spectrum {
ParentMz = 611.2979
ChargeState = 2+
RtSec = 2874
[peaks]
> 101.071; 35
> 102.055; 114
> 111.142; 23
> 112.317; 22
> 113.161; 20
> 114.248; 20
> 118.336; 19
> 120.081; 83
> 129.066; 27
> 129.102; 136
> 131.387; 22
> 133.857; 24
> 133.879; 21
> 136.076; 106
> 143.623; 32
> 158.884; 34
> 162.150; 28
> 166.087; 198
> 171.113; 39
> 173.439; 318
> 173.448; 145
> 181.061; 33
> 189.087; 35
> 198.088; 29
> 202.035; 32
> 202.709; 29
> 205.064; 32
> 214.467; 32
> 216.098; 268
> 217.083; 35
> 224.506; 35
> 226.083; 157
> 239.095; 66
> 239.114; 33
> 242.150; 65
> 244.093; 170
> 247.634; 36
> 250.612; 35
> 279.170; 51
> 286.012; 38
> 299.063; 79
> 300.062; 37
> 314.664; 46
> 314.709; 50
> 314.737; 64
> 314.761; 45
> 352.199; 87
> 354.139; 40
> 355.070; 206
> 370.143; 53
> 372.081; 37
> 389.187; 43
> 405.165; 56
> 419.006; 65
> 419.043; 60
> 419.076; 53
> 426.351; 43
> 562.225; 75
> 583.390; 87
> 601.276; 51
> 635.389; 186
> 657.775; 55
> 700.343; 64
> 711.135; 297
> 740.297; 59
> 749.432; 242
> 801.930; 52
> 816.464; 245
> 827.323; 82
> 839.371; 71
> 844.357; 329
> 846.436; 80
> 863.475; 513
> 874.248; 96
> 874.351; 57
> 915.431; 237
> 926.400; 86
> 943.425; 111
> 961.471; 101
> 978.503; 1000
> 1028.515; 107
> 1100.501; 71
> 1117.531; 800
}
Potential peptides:
  NEDNNTRVLF - 0.99
Modified residues: none
Molecular formula: C51H80N16O19
Precursor mass error: +2.2 ppm
Share of listed intensity explained: 44%
Bond coverage: 7 of 9
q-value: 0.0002
Observed mass: 1220.581 Da
Labelled peaks: 978.503 (y(8)+) | 863.475 (y(7)+) | 844.357 (b(7)+) | 216.098 (a(2)+) | 749.432 (y(6)+) | 915.431 (a(8)+) | 166.087 (y(1)+) | 635.389 (y(5)+) | 244.093 (b(2)+) | 226.083 (b(2)-H2O+) | 102.055 (imm E) | 943.425 (b(8)+) | 961.471 (y(8)-NH3+) | 926.400 (b(8)-NH3+) | 120.081 (imm F) | 827.323 (b(7)-NH3+) | 279.170 (y(2)+)

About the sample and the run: Species sampled: Homo sapiens. No protease digestion was performed before the peptides were measured. MS instrument: Orbitrap Fusion.